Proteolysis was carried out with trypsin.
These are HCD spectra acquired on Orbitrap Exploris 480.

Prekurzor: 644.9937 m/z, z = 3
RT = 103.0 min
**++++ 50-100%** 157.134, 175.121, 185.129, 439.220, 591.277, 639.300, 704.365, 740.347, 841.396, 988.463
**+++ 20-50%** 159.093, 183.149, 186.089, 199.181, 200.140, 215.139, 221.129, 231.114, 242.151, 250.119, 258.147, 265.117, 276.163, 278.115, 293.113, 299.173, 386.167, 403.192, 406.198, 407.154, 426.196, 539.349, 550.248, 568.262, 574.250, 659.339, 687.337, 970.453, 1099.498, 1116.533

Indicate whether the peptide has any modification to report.
No.

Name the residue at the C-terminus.
Lysine, symbol K.

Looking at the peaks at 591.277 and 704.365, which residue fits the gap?
The spacing comes out at 113.088. That corresponds to leucine or isoleucine (L/I), residue mass 113.084.

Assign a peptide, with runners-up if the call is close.
#1 LANYELLQFTTAEYEK (very high)

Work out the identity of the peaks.
157.134: a2 | 185.129: b2 | 186.089: internal AN | 242.151: internal LQ | 250.119: internal NY-CO | 258.147: y2-H2O | 265.117: internal YE-CO | 278.115: internal NY | 293.113: internal YE | 299.173: b3 | 406.198: internal YEL | 439.220: y3 | 550.248: y4-H2O | 568.262: y4 | 574.250: b5-NH3 | 591.277: b5 | 639.300: y5 | 687.337: b6-NH3 | 704.365: b6 | 740.347: y6 | 841.396: y7 | 970.453: y8-H2O | 988.463: y8 | 1099.498: y9-NH3 | 1116.533: y9

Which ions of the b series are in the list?
b2, b3, b5 and b6.